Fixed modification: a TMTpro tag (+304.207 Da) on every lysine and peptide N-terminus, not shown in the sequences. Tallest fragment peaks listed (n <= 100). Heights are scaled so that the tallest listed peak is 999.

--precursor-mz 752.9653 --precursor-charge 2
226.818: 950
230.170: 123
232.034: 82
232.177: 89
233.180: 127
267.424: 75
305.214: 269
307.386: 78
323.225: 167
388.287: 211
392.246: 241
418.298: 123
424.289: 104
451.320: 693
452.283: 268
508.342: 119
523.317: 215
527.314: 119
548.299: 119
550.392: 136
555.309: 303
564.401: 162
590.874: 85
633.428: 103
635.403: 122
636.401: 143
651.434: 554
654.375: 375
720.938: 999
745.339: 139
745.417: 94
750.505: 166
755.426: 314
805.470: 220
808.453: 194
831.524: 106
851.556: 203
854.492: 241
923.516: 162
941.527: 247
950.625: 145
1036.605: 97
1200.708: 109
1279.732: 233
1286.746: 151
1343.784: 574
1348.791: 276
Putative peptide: SYVTVSLK [secure]
Modifications: only the fixed ones; Elemental formula: C57[13C]14H119N11[15N]4O19; Calculated monoisotopic mass: 1503.9158 Da; Matched intensity: 41%; Bonds covered: 7 of 7; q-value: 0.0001; Neutral mass: 1503.916 Da; Order not shown by the fragments: none
Marked peaks: y1 at 451.320, y3 at 651.434, b3 at 654.375, b4 at 755.426, b2 at 555.309, cleaved tag at 305.214, b6 at 941.527, b1 at 392.246, b5 at 854.492, y5 at 851.556, y4 at 750.505, b6-H2O at 923.516, y2 at 564.401, y6 at 950.625, a2 at 527.314, y3-H2O at 633.428, b7-H2O at 1036.605

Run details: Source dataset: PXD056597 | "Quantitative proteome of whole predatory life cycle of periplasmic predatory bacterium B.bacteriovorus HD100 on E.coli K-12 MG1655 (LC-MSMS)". Sample: Bdellovibrio bacteriovorus HD100. Cleaved with trypsin. Mass spectrometer used: Orbitrap Fusion Lumos.